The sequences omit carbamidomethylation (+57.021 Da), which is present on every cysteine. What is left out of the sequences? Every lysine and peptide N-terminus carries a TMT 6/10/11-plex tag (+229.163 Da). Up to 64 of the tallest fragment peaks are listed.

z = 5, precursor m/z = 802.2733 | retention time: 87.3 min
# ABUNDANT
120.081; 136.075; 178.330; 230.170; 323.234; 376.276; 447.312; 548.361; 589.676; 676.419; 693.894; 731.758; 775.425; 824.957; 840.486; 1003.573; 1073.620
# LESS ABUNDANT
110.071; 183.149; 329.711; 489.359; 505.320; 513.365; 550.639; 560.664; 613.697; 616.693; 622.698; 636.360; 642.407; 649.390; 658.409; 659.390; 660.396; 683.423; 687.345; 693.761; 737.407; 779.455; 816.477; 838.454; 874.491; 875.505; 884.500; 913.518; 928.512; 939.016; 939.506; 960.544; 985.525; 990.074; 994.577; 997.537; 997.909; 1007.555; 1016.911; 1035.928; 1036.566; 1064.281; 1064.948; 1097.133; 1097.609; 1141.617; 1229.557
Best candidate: VAIEHLDKISDSVLVDIKDTEPLIQTAK
Estimated confidence: 99%
PTMs: only the fixed ones; Calculated monoisotopic mass: 4006.3377 Da; Precursor error: -1.9 ppm; Intensity explained: 50%; Backbone bonds with an ion: 17 of 27; Protein match: T-complex protein 1 subunit epsilon (CCT5, P48643); Observed mass: 4006.330 Da; Order not fixed by the main ion series: V1-I3, L6-D7, K8-D11, V15-D16, I17-T20
Identified fragments: 110.071 [H immonium], 230.170 [tag ion], 329.711 [y4-H2O++], 376.276 [y1], 447.312 [y2], 513.365 [b3], 548.361 [y3], 560.664 [b11+++], 589.676 [b12+++], 622.698 [b13+++], 642.407 [b4], 658.409 [y4-H2O], 659.390 [y4-NH3], 660.396 [b14+++], 676.419 [y4], 731.758 [b16+++], 779.455 [b5], 840.486 [b11++], 875.505 [b12-NH3++], 960.544 [b20+++], 990.074 [b14++], 1003.573 [b21+++], 1007.555 [b7], 1035.928 [b22+++], 1073.620 [b23+++], 1097.133 [b16++]

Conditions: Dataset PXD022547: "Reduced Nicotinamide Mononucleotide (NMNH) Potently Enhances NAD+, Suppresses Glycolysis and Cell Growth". Species: Homo sapiens. enzyme=trypsin. The mass spectrometer used was Orbitrap Fusion Lumos, with HCD as the fragmentation method.